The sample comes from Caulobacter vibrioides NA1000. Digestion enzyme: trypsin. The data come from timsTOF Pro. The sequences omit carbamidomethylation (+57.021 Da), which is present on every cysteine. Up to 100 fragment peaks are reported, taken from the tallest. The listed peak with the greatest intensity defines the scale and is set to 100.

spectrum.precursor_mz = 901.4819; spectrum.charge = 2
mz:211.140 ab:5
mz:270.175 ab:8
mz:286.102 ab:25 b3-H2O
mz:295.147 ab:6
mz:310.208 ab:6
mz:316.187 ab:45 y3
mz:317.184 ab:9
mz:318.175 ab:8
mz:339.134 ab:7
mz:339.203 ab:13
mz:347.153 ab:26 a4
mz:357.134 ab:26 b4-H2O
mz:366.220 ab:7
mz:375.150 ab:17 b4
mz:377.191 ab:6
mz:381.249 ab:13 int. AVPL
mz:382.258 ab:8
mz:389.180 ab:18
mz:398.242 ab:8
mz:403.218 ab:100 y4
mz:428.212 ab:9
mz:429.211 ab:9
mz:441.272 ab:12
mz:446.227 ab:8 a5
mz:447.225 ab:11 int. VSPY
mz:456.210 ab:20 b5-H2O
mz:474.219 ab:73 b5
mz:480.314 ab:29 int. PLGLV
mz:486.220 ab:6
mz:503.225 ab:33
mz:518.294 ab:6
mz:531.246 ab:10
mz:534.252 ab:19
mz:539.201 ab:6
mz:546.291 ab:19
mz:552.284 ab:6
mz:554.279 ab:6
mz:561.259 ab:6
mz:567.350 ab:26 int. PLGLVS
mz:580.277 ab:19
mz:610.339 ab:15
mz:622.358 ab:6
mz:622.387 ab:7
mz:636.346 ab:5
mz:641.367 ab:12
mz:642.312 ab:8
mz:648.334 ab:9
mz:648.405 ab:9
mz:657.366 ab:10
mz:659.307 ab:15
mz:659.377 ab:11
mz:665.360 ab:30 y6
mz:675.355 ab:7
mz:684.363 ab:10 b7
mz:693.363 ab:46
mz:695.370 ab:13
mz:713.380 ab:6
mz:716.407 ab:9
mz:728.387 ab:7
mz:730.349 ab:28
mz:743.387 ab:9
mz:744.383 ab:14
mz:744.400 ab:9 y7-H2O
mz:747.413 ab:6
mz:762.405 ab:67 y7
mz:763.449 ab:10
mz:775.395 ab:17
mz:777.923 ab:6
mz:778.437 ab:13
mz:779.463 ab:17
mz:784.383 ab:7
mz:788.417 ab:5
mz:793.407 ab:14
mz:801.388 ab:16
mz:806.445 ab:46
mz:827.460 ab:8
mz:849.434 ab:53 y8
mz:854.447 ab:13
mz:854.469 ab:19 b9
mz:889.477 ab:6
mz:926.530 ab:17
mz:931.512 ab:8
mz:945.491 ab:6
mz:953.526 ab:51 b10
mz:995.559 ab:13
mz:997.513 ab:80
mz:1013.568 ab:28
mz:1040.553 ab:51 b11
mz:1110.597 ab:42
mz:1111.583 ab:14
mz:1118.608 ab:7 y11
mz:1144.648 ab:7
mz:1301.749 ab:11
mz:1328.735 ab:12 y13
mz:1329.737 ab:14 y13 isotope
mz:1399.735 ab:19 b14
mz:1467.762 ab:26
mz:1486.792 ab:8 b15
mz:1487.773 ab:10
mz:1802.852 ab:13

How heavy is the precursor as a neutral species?
1800.949 Da, calculated as (m/z − 1.00728) × 2.

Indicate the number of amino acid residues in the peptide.
Residues: 18.

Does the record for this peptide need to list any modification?
Yes, list deamidation on N1.

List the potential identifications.
N[Deamidated]STAVPLGLVSPYVSPLS 0.98